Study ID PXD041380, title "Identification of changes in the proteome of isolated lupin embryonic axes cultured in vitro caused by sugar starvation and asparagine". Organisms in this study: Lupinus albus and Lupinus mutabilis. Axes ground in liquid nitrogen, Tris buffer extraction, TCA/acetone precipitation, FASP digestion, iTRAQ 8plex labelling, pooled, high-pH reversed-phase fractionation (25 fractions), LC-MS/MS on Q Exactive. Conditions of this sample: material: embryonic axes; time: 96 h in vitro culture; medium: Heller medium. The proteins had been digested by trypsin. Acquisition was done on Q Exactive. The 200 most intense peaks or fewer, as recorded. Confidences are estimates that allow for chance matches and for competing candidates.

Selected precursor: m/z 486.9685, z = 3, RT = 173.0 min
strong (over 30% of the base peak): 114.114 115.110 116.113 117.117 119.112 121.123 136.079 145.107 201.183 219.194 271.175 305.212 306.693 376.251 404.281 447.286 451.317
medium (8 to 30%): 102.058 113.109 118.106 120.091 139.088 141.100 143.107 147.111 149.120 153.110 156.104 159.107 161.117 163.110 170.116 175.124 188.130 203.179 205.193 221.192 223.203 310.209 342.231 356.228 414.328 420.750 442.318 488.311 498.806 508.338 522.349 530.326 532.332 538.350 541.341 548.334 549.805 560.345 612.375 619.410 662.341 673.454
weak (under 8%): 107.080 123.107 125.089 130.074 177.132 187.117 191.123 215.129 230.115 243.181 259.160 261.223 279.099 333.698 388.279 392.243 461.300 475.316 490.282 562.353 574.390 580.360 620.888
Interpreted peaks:
451.317 → y1 +K(itraq8)
522.349 → y2 +A
619.410 → y3 +P
310.209 → y3++
404.281 → b1 +(itraq8)-V
541.341 → b2 +H
271.175 → b2++
612.375 → b3 +A
306.693 → b3++
356.228 → b4++ +V
420.750 → b5++ +E
305.212 → intact tag
113.109 → reporter
114.114 → reporter
115.110 → reporter
116.113 → reporter
117.117 → reporter
118.106 → reporter
119.112 → reporter
121.123 → reporter
Possible identities: {"(itraq8)-VHAVEPAK(itraq8)": "very high"}
Modified residues: an iTRAQ 8-plex tag on the N-terminus and an iTRAQ 8-plex tag on K8
Calculated monoisotopic mass: 1457.8816 Da
Matched intensity: 49%
Backbone bonds with an ion: 7 of 7
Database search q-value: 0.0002
Measured neutral mass: 1457.884 Da